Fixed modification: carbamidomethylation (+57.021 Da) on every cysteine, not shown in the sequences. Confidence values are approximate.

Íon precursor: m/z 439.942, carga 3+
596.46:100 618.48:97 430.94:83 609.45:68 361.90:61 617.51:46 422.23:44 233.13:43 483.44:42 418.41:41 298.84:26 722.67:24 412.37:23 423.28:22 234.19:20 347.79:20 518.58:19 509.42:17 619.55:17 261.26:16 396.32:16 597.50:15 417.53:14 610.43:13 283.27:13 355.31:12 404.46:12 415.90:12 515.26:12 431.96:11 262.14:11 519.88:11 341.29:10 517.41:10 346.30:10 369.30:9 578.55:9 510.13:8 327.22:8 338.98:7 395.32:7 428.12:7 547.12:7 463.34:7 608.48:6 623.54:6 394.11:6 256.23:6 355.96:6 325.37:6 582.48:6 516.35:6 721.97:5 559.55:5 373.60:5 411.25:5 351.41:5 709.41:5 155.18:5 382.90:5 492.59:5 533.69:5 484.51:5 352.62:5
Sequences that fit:
* K(+8)LPDFILSLGAK(+8) (99%)
Calculated mass: 1316.8039 Da
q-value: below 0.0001
Measured neutral mass: 1316.804 Da
Labelled peaks: y1 at 155.18; y3 at 283.27; y6^2 at 298.84; y7^2 at 355.31; b6^2 at 361.90; y4 at 396.32; b7^2 at 418.41; y5 at 483.44; y5 M+1 at 484.51; b9-H2O^2 at 509.42; b9^2 at 518.58; b10^2 at 547.12; y6 at 596.46; y6 M+1 at 597.50; b5 at 609.45; b5 M+1 at 610.43

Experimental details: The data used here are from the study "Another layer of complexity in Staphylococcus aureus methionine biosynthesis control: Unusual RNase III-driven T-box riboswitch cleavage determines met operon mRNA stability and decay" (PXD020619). The sample originates from Staphylococcus aureus subsp. aureus str. Newman. Proteolysis was carried out with trypsin. Spectra were acquired by CID fragmentation. Expect fragment mass errors of up to 0.5 m/z.